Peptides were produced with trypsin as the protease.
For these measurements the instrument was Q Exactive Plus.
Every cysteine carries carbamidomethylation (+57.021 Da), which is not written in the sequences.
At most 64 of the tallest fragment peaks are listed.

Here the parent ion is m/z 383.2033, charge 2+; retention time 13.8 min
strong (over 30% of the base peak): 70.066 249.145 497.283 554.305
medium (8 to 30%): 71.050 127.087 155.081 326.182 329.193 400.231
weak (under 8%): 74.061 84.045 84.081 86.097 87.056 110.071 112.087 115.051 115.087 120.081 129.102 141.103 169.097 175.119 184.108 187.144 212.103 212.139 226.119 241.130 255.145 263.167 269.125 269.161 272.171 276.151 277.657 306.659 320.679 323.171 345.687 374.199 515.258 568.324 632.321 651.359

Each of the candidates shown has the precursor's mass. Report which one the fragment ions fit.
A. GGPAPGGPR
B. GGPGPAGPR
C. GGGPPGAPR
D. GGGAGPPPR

B. Matched b and y ions per candidate: 9 for A, 13 for B, 9 for C and 5 for D.

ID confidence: near certain, 99%
Annotation:
175.119 → y_1
272.171 → y_2
329.193 → y_3
400.231 → y_4
497.283 → y_5
249.145 → y_5(2+)
554.305 → y_6
277.657 → y_6(2+)
651.359 → y_7
326.182 → y_7(2+)
115.051 → b_2
212.103 → b_3
269.125 → b_4
255.145 → y_2-NH3
87.056 → a_2
184.108 → a_3
241.130 → a_4
374.199 → precursor-H2O(2+)
127.087 → internal GP-CO
141.103 → internal PA-CO
155.081 → internal GP
169.097 → internal PA
226.119 → internal GPA
323.171 → internal PGPA
70.066 → immonium P
112.087 → immonium R-NH3